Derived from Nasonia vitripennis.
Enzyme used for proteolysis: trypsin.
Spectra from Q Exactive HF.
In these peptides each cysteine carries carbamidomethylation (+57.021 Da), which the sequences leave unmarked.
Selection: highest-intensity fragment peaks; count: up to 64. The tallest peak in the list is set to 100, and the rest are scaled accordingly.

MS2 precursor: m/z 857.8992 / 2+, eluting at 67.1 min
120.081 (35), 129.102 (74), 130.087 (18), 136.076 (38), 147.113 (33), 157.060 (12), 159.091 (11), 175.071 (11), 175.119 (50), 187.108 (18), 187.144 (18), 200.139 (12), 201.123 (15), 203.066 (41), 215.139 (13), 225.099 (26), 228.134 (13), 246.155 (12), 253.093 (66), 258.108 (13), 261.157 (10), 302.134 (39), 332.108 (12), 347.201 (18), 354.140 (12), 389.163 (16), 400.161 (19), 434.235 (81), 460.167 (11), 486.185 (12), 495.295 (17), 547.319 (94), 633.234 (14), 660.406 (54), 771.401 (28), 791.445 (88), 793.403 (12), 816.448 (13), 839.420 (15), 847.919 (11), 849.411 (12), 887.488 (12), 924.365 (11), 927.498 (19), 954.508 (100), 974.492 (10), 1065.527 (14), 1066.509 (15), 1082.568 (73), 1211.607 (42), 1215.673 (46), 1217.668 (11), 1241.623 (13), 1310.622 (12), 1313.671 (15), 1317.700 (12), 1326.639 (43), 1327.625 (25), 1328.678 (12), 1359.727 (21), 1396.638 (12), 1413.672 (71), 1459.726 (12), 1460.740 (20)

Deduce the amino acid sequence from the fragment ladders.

Charge 2+ and m/z 857.8992 put the neutral mass of the precursor at 1713.784 Da.

Starting from water plus a proton (19.018), the y series reads from the C-terminus:
y1 175.119: +156.101 = R
y2 246.155: +71.036 = A
y3 347.201: +101.046 = T
y4 434.235: +87.034 = S
y5 547.319: +113.084 = L/I
y6 660.406: +113.087 = L/I
y7 791.445: +131.039 = M
y8 954.508: +163.063 = Y
y9 1082.568: +128.060 = Q
y10 1211.607: +129.039 = E
y11 1326.639: +115.032 = D
y12 1413.672: +87.033 = S
Spacing between the final y ion and MH+: 301.12 = a mass that would fit D + W

Starting from a proton (1.007), the b series reads from the N-terminus:
b2 203.066: +202.059 = a mass that would fit A + M, or D + S
b3 302.134: +99.068 = V
b4 389.163: +87.029 = S
b6 633.234: +244.071 = a mass that would fit D + E, or M(+15.99) + P
b8 924.365: +291.131 = a mass that would fit Q + Y

The steps fix (202.059 Da)VSDEQYMLLSTAR, where a mass stands for residues that they leave open. Each L may be isoleucine.

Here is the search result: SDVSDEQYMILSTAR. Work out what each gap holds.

202.059: SD, 202.059 by calculation
The peptide's calculated mass is 1713.788 Da.

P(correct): 0.99
Identified fragments: imm(Y) (136.076), a2 (175.071), y1 (175.119), VS internal (187.108), LS internal (201.123), b2 (203.066), y2 (246.155), EQ internal (258.108), b3 (302.134), SDE internal (332.108), y3 (347.201), b4 (389.163), y4 (434.235), SDEQ internal (460.167), b5-H2O (486.185), y5 (547.319), b6 (633.234), y6 (660.406), y7 (791.445), b8 (924.365), y8 (954.508), y9-NH3 (1065.527), y9 (1082.568), y10 (1211.607), y11 (1326.639), y12-NH3 (1396.638), y12 (1413.672)